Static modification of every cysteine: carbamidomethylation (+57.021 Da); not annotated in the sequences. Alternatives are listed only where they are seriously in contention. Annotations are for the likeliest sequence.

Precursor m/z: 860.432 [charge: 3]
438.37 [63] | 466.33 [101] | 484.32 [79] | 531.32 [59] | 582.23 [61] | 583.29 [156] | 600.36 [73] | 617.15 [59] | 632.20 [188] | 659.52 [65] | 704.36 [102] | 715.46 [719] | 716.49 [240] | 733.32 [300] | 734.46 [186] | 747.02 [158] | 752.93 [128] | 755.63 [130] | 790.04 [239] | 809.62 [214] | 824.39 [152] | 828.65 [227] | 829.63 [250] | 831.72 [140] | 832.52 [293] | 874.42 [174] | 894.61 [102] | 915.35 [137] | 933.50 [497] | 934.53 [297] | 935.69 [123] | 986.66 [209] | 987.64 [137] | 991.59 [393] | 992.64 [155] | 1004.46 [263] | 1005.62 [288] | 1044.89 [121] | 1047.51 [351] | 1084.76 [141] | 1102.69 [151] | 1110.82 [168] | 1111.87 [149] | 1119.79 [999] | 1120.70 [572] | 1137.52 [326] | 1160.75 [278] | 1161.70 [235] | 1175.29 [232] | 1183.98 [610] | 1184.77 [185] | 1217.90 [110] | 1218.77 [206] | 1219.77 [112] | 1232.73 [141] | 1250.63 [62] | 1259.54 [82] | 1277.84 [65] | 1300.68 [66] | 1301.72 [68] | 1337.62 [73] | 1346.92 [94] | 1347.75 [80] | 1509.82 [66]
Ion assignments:
* 438.37 = b5
* 531.32 = y4
* 617.15 = y11 2+
* 632.20 = y5
* 733.32 = y6
* 734.46 = y6 isotope
* 790.04 = y21 3+
* 824.39 = b15 2+
* 832.52 = y7
* 874.42 = b16 2+
* 933.50 = y8
* 1004.46 = y9
* 1047.51 = b10
* 1119.79 = y19 2+
* 1160.75 = b11
* 1161.70 = b11 isotope
* 1175.29 = y21-H2O 2+
* 1183.98 = y21 2+
* 1346.92 = b12
* 1347.75 = b12 isotope
Ranking:
#1 IVGAPMHDLLLWN[Deamidated]NATVTTCHSK	40%
#2 IVGAPMHDLLLWNNATVTTCHSK as its M+1 isotope	25%
#3 IVGAPMHDLLLWNN[Deamidated]ATVTTCHSK	10%

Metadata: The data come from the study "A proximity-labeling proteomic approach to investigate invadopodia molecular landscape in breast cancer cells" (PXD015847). Sample source (organism): Homo sapiens. The proteins were cleaved with trypsin. MS instrument: LTQ Orbitrap Velos. Fragment m/z values are accurate only to about 0.5.